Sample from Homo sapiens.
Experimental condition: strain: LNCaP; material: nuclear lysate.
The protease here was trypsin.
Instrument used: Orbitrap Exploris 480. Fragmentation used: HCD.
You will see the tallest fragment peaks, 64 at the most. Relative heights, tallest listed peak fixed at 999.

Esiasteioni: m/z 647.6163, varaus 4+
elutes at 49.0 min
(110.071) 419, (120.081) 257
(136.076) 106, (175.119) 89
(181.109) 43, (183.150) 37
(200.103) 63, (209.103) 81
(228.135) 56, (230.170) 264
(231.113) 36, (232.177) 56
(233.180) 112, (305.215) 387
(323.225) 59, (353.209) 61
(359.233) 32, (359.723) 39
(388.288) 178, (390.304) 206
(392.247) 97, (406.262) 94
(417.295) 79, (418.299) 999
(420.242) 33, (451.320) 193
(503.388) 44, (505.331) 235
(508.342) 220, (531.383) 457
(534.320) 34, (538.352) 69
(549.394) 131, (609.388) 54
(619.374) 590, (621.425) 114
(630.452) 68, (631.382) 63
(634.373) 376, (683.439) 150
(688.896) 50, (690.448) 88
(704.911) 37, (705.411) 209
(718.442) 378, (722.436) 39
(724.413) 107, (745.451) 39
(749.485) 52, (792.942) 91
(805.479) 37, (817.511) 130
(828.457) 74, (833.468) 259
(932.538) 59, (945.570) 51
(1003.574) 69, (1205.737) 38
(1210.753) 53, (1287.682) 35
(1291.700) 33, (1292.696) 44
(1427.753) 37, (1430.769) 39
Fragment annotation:
  110.071 imm(H)
  305.215 cleaved tag
  718.442 y4-H2O
  634.373 b3
  833.468 b5
  505.331 b2
  508.342 y2
  705.411 b4
  451.320 y1
  621.425 y3
  724.413 y10^2
  392.247 b1
  792.942 y11^2
  828.457 y12^2
  1003.574 b7
  631.382 y8^2
  932.538 b6
  688.896 y9^2
  359.723 y4-H2O^2
  805.479 a5
Peptide call: (tmtpro)-SLEAQVAHADQQLRDLGK(tmtpro)
Confidence: 99%
Mods: a TMTpro tag on the N-terminus and a TMTpro tag on K18; Monoisotopic mass: 2586.4375 Da; Precursor error: -0.5 ppm; Protein: Nuclear mitotic apparatus protein 1 (NUMA1, Q14980); Taxon: Homo sapiens; Neutral mass: 2586.436 Da; Residues the ladder does not order: Q11-D15